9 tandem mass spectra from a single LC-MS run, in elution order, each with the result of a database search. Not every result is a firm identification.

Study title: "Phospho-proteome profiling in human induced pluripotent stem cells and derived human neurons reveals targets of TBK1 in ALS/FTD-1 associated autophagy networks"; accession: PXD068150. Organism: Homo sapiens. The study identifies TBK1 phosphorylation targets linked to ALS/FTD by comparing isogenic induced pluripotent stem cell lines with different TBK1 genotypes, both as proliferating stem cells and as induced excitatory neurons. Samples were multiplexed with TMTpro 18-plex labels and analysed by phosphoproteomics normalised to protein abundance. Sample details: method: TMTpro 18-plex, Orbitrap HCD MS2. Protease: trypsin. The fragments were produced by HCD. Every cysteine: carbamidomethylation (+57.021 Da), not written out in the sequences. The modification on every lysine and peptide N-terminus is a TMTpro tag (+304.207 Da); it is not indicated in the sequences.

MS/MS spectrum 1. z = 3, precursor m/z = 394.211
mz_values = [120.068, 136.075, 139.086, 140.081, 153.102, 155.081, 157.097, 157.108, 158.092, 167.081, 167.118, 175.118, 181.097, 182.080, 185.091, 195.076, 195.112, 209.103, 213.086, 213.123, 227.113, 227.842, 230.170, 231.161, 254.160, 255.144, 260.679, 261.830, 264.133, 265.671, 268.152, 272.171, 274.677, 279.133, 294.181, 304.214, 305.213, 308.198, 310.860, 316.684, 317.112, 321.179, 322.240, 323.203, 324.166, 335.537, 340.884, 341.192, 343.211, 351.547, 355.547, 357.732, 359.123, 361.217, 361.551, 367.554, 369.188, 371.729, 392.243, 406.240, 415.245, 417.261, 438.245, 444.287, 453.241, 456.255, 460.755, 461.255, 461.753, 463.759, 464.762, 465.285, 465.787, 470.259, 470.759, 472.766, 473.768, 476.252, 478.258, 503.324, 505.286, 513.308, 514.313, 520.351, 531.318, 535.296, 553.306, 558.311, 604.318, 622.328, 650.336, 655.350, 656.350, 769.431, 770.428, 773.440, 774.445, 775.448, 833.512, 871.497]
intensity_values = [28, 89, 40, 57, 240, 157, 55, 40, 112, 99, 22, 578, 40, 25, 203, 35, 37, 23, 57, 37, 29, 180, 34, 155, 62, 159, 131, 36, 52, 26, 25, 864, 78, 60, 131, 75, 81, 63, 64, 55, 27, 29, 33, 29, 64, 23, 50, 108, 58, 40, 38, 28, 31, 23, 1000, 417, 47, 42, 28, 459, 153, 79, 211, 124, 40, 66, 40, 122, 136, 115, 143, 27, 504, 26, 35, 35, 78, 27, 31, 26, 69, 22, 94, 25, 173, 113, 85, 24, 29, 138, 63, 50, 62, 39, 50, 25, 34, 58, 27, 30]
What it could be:
- RSPPS[+79.9663]PR (99%)
Precursor neutral mass: 1179.611 Da
Peak identities:
y1 175.118
y2 272.171
b1^2 231.161
b2^2 274.677
b3^2 323.203
b4^2 371.729
y1-18 157.108
y1-17 158.092
y2-18 254.160
y2-17 255.144
y3-98 341.192
y4-98 438.245
y5-98 535.296
y5-98^2 268.152
y6-98 622.328
b2-17 531.318
b2-18^2 265.671
b5-98^2 406.240
a2 520.351
p-98^3 361.551
internal-SP-28 157.097
internal-SP-18 167.081
internal-PP-28 167.118
internal-SP 185.091
internal-PP 195.112
whole tag 305.213

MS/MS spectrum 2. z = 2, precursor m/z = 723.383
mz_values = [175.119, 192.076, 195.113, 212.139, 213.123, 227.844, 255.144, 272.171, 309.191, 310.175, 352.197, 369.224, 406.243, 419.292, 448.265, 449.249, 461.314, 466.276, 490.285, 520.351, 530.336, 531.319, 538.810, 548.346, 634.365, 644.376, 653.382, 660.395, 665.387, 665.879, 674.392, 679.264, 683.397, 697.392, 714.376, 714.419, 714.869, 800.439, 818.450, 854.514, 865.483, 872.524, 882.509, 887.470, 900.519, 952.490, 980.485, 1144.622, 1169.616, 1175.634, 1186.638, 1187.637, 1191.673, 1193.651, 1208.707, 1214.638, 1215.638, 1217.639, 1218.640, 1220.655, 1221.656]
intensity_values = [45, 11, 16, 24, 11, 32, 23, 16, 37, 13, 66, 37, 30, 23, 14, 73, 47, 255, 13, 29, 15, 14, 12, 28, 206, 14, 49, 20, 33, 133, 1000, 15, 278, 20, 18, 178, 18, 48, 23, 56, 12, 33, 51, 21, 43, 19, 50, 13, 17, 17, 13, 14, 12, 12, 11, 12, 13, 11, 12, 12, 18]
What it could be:
- RSPS[+79.9663]PAPPPR (80%)
- RS[+79.9663]PSPAPPPR (20%)
The peaks do not settle the modification site.
Precursor neutral mass: 1444.751 Da
Peak identities under the best match:
y1 175.119
y2 272.171
y3 369.224
y4 466.276
y6 634.365
b1 461.314
b2 548.346
b6 980.485
y2-17 255.144
y3-17 352.197
y4-18 448.265
y4-17 449.249
y8-98 800.439
y9-98 887.470
b2-18 530.336
b2-17 531.319
b4-98 714.419
b5-98^2 406.243
b6-98 882.509
b7-98^2 490.285
b8-98^2 538.810
a2 520.351
a6 952.490
p-98^2 674.392
p-18^2 714.376
p-17^2 714.869
internal-PP 195.113

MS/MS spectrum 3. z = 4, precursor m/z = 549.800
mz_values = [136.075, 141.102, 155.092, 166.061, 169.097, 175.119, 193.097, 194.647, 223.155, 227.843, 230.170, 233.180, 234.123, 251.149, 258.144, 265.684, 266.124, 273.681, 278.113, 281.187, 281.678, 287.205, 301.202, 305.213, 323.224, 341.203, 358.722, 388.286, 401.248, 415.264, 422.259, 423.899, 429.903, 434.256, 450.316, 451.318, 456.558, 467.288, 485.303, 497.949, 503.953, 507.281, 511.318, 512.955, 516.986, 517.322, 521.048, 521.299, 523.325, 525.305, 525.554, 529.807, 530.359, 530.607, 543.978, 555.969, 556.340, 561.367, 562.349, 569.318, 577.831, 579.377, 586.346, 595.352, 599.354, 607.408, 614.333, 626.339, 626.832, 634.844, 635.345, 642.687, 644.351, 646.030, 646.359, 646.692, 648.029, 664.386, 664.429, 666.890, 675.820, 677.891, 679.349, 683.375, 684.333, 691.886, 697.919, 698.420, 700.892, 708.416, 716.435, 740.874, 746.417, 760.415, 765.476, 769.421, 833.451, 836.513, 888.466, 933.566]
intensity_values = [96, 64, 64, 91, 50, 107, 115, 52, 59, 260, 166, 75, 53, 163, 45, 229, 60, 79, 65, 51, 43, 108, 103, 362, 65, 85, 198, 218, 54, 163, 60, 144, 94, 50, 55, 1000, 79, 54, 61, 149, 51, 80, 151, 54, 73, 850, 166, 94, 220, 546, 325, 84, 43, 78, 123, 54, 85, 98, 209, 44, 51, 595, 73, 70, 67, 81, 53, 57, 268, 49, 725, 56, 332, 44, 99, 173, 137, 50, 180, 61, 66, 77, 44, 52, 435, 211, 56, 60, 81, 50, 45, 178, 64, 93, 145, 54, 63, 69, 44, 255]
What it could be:
- ERPRS[+79.9663]LEDLHQK (99%)
Precursor neutral mass: 2195.171 Da
Peak identities:
y1 451.318
y2 579.377
y3 716.435
y3^2 358.722
y4^2 415.264
b1 434.256
b4^2 422.259
b8^2 684.333
b8^3 456.558
b9^2 740.874
y2-18 561.367
y2-17 562.349
y2-17^2 281.678
y3-18 698.420
b7-98^2 577.831
b8-98^2 635.345
b8-17^2 675.820
b9-98^2 691.886
b10-98^2 760.415
p-98^4 525.305
whole tag 305.213
p-98^4 iso1 525.554

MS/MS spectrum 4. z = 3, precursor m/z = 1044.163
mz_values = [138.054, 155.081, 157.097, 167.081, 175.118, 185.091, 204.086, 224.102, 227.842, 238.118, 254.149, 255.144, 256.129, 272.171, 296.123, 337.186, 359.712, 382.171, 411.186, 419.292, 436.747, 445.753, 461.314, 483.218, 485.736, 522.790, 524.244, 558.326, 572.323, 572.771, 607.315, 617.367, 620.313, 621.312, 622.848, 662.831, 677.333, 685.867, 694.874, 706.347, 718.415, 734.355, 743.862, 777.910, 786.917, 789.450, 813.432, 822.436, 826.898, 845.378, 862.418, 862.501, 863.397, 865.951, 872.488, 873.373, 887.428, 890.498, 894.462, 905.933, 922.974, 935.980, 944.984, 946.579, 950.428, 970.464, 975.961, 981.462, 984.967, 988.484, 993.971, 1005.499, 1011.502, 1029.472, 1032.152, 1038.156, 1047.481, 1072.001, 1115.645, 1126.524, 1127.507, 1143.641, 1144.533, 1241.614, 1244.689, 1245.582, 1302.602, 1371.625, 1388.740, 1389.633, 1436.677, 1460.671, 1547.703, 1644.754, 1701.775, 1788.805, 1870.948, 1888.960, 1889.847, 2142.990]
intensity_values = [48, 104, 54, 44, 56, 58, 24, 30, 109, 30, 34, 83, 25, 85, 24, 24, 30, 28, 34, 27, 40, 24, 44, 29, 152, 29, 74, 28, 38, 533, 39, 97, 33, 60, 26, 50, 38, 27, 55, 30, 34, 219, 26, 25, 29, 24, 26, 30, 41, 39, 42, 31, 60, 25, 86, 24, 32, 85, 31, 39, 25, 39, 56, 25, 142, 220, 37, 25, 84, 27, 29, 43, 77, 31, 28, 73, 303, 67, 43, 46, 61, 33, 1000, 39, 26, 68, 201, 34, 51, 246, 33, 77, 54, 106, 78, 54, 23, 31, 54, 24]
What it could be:
- RSS[+79.9663]TATPGVTSGPSASGTPPSEGGGGSFPR (55%)
- RS[+79.9663]STATPGVTSGPSASGTPPSEGGGGSFPR (40%)
- RSST[+79.9663]ATPGVTSGPSASGTPPSEGGGGSFPR (5%)
The peaks do not settle the modification site.
Precursor neutral mass: 3129.467 Da
Peak identities under the best match:
y1 175.118
y2 272.171
y6 620.313
y7 677.333
y8 734.355
y9 863.397
y10 950.428
y11 1047.481
y11^2 524.244
y12 1144.533
y12^2 572.771
y13 1245.582
y14 1302.602
y15 1389.633
y16 1460.671
y17 1547.703
y18 1644.754
y19 1701.775
y20 1788.805
y21 1889.847
y24 2142.990
y24^2 1072.001
b1 461.314
b5 887.428
b9 1241.614
b9^2 621.312
b12^2 743.862
b18^2 993.971
y2-17 255.144
y11-18 1029.472
y12-18 1126.524
y12-17 1127.507
y15-18 1371.625
b3-98 617.367
b4-98 718.415
b4-98^2 359.712
b5-98 789.450
b6-98 890.498
b6-18 970.464
b6-98^2 445.753
b6-18^2 485.736
b8-98^2 522.790
b9-98 1143.641
b9-98^2 572.323
b10-98 1244.689
b10-98^2 622.848
b10-18^2 662.831
b11-18^2 706.347
b12-98 1388.740
b12-98^2 694.874
b14-98^2 786.917
b14-18^2 826.898
b15-98^2 822.436
b15-18^2 862.418
b16-98^2 865.951
b16-18^2 905.933
b17-98^2 894.462
b18-98 1888.960
b18-98^2 944.984
b18-18^2 984.967
p-98^3 1011.502
p-18^3 1038.156
internal-PG 155.081
internal-GV 157.097
internal-PS-18 167.081
internal-PS 185.091
internal-TPG-18 238.118
internal-PGV 254.149
internal-TPG 256.129
internal-PPSE 411.186

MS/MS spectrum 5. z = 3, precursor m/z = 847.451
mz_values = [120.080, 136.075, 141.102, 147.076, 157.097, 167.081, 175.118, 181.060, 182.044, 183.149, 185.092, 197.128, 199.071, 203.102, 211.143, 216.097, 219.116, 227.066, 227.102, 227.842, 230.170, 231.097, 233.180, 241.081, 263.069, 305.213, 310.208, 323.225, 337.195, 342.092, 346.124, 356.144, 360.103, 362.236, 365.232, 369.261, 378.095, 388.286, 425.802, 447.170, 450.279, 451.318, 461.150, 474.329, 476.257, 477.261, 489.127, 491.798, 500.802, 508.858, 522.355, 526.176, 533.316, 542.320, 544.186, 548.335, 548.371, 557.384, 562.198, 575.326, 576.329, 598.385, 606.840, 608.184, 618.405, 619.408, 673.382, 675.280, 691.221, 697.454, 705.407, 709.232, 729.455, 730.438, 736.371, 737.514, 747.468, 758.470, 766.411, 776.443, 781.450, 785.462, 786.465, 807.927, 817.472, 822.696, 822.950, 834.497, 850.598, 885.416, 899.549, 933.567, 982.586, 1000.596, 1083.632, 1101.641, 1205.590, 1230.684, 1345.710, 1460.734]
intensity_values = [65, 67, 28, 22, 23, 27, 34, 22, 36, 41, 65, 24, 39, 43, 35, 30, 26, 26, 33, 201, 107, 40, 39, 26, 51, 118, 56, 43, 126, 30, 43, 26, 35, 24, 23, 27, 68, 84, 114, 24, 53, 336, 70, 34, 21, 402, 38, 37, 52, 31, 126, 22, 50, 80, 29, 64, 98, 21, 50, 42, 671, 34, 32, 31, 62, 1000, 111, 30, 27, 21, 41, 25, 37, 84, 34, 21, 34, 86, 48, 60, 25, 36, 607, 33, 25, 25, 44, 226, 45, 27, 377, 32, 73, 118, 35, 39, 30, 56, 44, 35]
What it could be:
- GDVPILTTEDDM[+15.9949]VSQPAK (99%)
Precursor neutral mass: 2539.331 Da
Peak identities:
y1 451.318
y2 522.355
y3 619.408
y3^2 310.208
y4 747.468
y5 834.497
y6 933.567
b1 362.236
b2 477.261
b3 576.329
b4 673.382
b5 786.465
b6 899.549
b7 1000.596
b8 1101.641
b9 1230.684
b10 1345.710
b11 1460.734
y4-18 729.455
y4-17 730.438
y5-17 817.472
b7-18 982.586
b8-18 1083.632
a3 548.335
a5 758.470
internal-PI-28 183.149
internal-TT-18 185.092
internal-VP 197.128
internal-TT 203.102
internal-PI 211.143
internal-SQ 216.097
internal-TE 231.097
internal-DM[+15.9949] 263.069
internal-EDD-18 342.092
internal-TED 346.124
internal-EDD 360.103
internal-DDM[+15.9949] 378.095
internal-TTED 447.170
internal-TEDD 461.150
whole tag 305.213

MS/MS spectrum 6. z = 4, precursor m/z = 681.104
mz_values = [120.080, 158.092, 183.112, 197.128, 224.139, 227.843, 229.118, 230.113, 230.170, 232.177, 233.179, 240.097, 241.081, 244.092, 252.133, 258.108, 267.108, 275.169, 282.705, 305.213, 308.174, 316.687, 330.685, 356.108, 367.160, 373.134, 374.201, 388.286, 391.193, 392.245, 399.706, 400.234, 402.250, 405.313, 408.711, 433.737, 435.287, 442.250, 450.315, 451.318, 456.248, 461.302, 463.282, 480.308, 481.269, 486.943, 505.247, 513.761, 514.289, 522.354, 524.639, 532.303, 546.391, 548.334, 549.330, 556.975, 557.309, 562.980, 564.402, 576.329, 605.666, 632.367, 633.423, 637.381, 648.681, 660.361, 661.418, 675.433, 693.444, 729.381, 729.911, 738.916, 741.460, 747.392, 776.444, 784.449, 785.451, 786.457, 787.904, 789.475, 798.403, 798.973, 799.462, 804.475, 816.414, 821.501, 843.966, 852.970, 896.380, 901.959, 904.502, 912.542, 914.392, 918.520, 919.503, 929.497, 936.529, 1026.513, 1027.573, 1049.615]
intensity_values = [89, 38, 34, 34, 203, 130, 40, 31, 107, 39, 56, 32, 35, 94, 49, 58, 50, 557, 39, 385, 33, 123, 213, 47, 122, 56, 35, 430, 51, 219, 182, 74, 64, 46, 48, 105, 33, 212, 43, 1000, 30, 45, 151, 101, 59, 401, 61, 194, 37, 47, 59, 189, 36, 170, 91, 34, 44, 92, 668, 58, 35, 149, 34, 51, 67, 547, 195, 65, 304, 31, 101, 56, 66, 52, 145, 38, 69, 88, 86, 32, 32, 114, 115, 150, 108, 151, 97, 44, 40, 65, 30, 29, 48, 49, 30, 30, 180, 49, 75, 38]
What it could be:
- SAS[+79.9663]QSS[+79.9663]LDKLDQELK (95%)
Precursor neutral mass: 2720.387 Da
Peak identities:
y1 451.318
y2 564.402
y2^2 282.705
y3 693.444
y4 821.501
y5 936.529
y6 1049.615
y7^2 741.460
y8^2 798.973
b1 392.245
b2 463.282
y2-18 546.391
y3-18 675.433
y4-17 804.475
y4-18^2 402.250
y5-18 918.520
y5-17 919.503
b3-98 532.303
b4-98 660.361
b5-98 747.392
b6-98 914.392
b9-98^2 787.904
b11-98^2 901.959
a2 435.287
internal-DQE 373.134
internal-LDK 661.418
internal-DKLD 776.444
internal-KLDQ 789.475
whole tag 305.213

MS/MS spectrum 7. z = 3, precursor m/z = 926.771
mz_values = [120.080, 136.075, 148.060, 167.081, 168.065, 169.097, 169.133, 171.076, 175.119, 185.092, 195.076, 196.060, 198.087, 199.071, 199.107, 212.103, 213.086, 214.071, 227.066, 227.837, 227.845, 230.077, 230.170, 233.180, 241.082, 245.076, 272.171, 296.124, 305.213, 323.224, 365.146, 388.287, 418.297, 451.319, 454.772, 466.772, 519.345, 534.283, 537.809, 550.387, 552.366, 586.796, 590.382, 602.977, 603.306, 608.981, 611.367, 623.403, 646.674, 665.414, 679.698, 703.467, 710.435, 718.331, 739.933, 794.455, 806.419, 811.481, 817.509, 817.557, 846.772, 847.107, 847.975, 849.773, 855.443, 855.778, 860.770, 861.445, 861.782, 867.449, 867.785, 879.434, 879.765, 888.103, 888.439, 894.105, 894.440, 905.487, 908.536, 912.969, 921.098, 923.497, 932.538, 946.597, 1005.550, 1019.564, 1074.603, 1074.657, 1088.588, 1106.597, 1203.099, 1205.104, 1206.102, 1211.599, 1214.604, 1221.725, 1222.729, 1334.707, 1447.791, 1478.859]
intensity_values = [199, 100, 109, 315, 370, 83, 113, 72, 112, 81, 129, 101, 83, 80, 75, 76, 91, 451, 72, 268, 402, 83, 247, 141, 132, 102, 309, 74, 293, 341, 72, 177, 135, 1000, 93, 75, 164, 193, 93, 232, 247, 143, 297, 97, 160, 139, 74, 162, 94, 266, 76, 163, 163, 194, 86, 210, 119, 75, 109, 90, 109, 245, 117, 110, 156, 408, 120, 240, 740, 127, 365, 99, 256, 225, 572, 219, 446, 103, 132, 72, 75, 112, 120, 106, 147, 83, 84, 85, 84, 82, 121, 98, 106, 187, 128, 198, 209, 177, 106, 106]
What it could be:
- GGDS[+79.9663]DTS[+79.9663]SEGSIFQELKPR (50%)
- GGDS[+79.9663]DT[+79.9663]SSEGSIFQELKPR (30%)
- GGDSDT[+79.9663]S[+79.9663]SEGSIFQELKPR (5%)
- GGDS[+79.9663]DTSS[+79.9663]EGSIFQELKPR (5%)
The peaks do not settle the modification site.
Precursor neutral mass: 2777.291 Da
Peak identities under the best match:
y1 175.119
y2 272.171
y4 817.557
y5 946.597
y6 1074.657
y7 1221.725
y7^2 611.367
y10 1478.859
y10^2 739.933
y12^2 847.975
b3 534.283
b4-98 603.306
b5-98 718.331
p-98^3 894.105
p-17^3 921.098
imm. F 120.080
whole tag 305.213
p-98^3 iso1 894.440
y7 iso1 1222.729

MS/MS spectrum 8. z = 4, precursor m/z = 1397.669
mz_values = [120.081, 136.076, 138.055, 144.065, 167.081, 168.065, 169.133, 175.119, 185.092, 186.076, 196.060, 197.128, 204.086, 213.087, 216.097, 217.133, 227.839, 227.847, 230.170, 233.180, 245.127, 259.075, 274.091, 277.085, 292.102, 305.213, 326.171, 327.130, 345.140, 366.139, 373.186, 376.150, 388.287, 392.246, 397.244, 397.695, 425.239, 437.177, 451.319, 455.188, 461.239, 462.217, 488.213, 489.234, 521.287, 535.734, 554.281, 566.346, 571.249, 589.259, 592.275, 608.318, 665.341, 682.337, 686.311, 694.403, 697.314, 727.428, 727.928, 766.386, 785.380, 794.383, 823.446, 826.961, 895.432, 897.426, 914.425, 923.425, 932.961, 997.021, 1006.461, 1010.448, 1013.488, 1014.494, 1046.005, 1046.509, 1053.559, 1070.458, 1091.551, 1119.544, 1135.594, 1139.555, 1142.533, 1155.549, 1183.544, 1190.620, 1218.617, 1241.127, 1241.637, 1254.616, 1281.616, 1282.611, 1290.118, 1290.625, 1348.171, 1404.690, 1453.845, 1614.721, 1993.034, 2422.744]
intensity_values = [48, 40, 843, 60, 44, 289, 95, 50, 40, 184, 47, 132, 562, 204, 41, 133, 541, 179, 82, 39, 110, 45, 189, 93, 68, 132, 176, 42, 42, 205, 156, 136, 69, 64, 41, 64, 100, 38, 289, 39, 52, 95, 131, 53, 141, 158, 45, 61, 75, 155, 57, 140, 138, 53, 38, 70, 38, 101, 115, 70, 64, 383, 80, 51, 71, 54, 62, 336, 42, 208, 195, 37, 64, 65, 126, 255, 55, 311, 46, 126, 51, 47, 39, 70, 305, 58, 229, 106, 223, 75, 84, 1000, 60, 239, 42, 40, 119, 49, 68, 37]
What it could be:
- SESGEEM[+15.9949]LVPFQDTPVEVEQNTELPDYLPEDES[+79.9663]PTKEQDK (90%)
Precursor neutral mass: 5586.647 Da
Peak identities:
y1 451.319
y2 566.346
y3 694.403
y4 823.446
y7 1453.845
y7^2 727.428
y10^2 932.961
y12^2 1046.005
y16^2 1290.118
b1 392.246
b2 521.287
b3 608.318
b4 665.341
b5 794.383
b6 923.425
b7 1070.458
b8 1183.544
b9 1282.611
y12-98 1993.034
y12-98^2 997.021
y13-98^2 1053.559
y16-98^2 1241.127
y16-17^2 1281.616
b7-64 1006.461
b8-64 1119.544
b9-64 1218.617
a5 766.386
a6 895.432
a8 1155.549
a9 1254.616
internal-PVE 326.171
internal-QDT-18 327.130
internal-QDT 345.140
internal-PFQ 373.186
internal-PDY 376.150
internal-PVEV 425.239
internal-PFQD 488.213
internal-EM[+15.9949]LV 489.234
internal-PVEVE 554.281
internal-PFQDT 589.259
internal-PVEVEQ 682.337
internal-PFQDTP 686.311
imm. F 120.081
imm. Y 136.076
whole tag 305.213
y7^2 iso1 727.928
y12^2 iso1 1046.509
y16-98^2 iso1 1241.637

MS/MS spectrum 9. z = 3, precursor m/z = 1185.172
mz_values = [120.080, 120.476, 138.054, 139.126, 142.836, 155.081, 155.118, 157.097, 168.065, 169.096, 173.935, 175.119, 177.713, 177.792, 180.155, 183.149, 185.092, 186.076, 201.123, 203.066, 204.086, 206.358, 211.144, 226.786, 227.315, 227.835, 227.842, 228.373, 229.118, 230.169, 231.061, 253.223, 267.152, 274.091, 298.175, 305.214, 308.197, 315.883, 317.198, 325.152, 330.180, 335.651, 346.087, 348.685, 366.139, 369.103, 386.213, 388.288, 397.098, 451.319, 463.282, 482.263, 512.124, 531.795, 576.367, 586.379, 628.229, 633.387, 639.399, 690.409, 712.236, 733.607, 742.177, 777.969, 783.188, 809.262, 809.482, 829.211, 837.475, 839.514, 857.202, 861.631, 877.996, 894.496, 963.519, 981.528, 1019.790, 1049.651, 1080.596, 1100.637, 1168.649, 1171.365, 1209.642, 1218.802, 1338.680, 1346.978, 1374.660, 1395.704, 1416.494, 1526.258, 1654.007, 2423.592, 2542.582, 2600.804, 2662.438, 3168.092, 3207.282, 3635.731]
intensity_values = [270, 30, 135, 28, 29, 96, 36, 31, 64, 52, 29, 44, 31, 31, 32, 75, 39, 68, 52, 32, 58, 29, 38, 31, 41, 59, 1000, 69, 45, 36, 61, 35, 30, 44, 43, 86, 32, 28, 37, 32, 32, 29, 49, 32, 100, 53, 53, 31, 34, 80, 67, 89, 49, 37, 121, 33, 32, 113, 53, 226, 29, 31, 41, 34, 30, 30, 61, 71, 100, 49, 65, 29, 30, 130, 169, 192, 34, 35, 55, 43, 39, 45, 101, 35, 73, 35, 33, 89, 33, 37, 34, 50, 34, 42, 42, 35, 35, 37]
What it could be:
- GTLGGFGSVEEGPLSTGSSFILS[+79.9663]S[+79.9663]DDDDDDI (35%)
- GTLGGFGSVEEGPLSTGSS[+79.9663]FILSS[+79.9663]DDDDDDI (10%)
- GTLGGFGSVEEGPLSTGS[+79.9663]SFILSS[+79.9663]DDDDDDI (10%)
- GTLGGFGSVEEGPLS[+79.9663]TGSSFILSS[+79.9663]DDDDDDI (5%)
- anything else (40%)
The peaks do not settle the modification site.
Precursor neutral mass: 3552.494 Da
Peak identities under the best match:
b2 463.282
b3 576.367
b4 633.387
b5 690.409
b6 837.475
b7 894.496
b8 981.528
b9 1080.596
b10 1209.642
b11 1338.680
b12 1395.704
y2-18 229.118
y10-98 1171.365
b8-18 963.519
a6 809.482
internal-PLS 298.175
internal-DDD 346.087
imm. F 120.080
whole tag 305.214